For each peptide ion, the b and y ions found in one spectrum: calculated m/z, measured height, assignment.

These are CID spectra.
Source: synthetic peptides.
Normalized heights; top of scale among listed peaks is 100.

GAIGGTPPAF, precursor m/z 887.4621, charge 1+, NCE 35
334.176 | 5 y3,
431.229 | 100 y4,
532.277 | 3 y5,
646.320 | 3 y7,
722.383 | 14 b9,
759.404 | 4 y8

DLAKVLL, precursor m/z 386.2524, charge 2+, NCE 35
132.102 | 8 y1,
229.118 | 40 b2,
245.186 | 2 y2,
300.155 | 6 b3,
320.705 | 2 b6^2,
328.739 | 2 y6^2,
344.254 | 2 y3,
428.250 | 1 b4,
472.349 | 10 y4,
527.319 | 2 b5,
543.386 | 100 y5,
640.403 | 21 b6

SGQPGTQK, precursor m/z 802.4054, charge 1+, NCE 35
273.119 | 1 b3,
275.171 | 1 y2,
376.219 | 4 y3,
433.241 | 2 y4,
528.241 | 4 b6,
530.293 | 100 y5,
656.300 | 10 b7,
658.352 | 2 y6

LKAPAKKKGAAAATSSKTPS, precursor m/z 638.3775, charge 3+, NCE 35
203.103 | 14 y2,
242.186 | 8 b2,
304.150 | 6 y3,
305.208 | 1 b6^2,
313.223 | 6 b3,
432.245 | 1 y4,
433.303 | 4 b8^2,
497.332 | 3 b10^2,
519.277 | 3 y5,
532.851 | 8 b11^2,
568.369 | 8 b12^2,
588.815 | 2 y13^2,
603.888 | 27 b13^2,
606.309 | 7 y6,
609.408 | 3 b6,
654.411 | 12 b14^2,
697.928 | 10 b15^2,
707.357 | 8 y7,
737.503 | 2 b7,
741.444 | 10 b16^2,
752.428 | 4 y16^2,
778.394 | 6 y8,
800.954 | 49 y17^2,
805.491 | 100 b17^2,
836.473 | 56 y18^2,
849.431 | 4 y9,
856.015 | 100 b18^2,
865.598 | 1 b8,
920.468 | 1 y10,
1048.527 | 2 y12